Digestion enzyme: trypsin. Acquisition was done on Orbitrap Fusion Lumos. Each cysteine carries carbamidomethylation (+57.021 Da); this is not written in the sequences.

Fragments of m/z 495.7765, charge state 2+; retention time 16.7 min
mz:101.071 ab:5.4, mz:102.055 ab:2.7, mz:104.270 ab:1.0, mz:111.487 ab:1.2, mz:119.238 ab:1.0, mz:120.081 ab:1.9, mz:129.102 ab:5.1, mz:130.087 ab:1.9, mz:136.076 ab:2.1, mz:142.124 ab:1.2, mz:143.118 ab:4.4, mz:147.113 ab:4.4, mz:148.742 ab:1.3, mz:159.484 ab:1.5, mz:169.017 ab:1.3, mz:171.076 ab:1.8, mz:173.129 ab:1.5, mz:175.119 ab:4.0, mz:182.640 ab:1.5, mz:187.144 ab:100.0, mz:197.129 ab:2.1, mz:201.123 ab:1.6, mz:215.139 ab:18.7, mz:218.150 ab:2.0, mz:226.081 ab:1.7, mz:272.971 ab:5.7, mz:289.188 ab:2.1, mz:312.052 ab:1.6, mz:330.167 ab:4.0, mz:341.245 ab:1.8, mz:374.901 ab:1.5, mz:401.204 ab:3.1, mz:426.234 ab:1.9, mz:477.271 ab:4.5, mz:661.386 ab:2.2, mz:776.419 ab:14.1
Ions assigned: {"147.113": "y1", "218.150": "y2", "289.188": "y3", "477.271": "y5", "661.386": "y7", "776.419": "y8", "215.139": "b2", "330.167": "b3", "401.204": "b4", "129.102": "y1-18", "130.087": "y1-17", "201.123": "y2-17", "197.129": "b2-18", "187.144": "a2"}
Putative peptide: TIDAITSAAK
Assignment confidence: firm, 99%
Monoisotopic mass: 989.5393 Da; Precursor mass error: -0.9 ppm; Cleavages seen: 7 of 9; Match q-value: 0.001; Order not fixed by the main ion series: T1-I2, T6-S7